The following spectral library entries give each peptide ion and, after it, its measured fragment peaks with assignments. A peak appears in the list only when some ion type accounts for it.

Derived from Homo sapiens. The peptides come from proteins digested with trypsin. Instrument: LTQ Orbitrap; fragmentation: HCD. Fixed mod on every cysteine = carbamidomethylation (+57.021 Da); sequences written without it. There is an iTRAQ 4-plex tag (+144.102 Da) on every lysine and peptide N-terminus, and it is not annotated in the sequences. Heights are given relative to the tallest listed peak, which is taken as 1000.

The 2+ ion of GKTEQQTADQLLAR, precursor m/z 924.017
* 145.108	258 [whole tag]
* 158.092	177 [y1-NH3]
* 175.119	330 [y1]
* 202.130	145 [b1]
* 359.238	152 [y3]
* 472.324	155 [y4]
* 474.333	286 [b2]
* 557.368	267 [b3-H2O]
* 583.361	166 [y5-NH3]
* 600.383	1000 [y5]
* 624.328	314 [b9++]
* 688.358	262 [b10++]
* 704.424	233 [b4]
Confidence: confident, 99%

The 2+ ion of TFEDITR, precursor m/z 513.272
* 120.081	212 [imm. F]
* 145.109	361 [whole tag]
* 158.092	191 [y1-NH3]
* 175.119	363 [y1]
* 218.162	171 [a1]
* 246.156	96 [b1]
* 389.251	1000 [y3]
* 504.274	409 [y4]
* 522.267	131 [b3]
* 633.320	138 [y5]
* 637.294	861 [b4]
* 750.378	102 [b5]
* 780.389	385 [y6]
Confidence: confident, 99%